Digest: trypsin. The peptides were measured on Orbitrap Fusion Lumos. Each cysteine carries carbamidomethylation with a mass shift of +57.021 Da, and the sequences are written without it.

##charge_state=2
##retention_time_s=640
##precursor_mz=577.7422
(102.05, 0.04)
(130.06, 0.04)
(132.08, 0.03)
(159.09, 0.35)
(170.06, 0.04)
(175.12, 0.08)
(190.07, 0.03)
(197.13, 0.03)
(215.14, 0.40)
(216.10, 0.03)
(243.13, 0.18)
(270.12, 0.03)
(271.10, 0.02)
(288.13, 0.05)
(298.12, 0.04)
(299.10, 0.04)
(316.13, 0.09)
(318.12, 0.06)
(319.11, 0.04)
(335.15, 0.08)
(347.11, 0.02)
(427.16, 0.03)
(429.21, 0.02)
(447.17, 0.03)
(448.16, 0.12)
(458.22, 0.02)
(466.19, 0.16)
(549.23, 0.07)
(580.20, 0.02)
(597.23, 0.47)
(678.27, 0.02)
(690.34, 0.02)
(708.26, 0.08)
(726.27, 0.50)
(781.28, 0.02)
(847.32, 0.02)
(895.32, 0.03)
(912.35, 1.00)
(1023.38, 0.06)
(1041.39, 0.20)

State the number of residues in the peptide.
A total of 8 residues.

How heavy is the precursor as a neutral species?
In daltons, 1153.470, from (m/z − 1.00728) × 2.

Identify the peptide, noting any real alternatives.
LEWEMMCR, probability 99%

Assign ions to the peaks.
immonium E 102.05
immonium W 159.09
y1 175.12
a2 215.14
b2 243.13
int. EW-CO 288.13
int. EW-H2O 298.12
int. EW 316.13
y2-NH3 318.12
y2 335.15
b3 429.21
int. WEM 447.17
y6-NH3++ 448.16
y3 466.19
y4-NH3 580.20
y4 597.23
y5-H2O 708.26
y5 726.27
y6-NH3 895.32
y6 912.35
y7-H2O 1023.38
y7 1041.39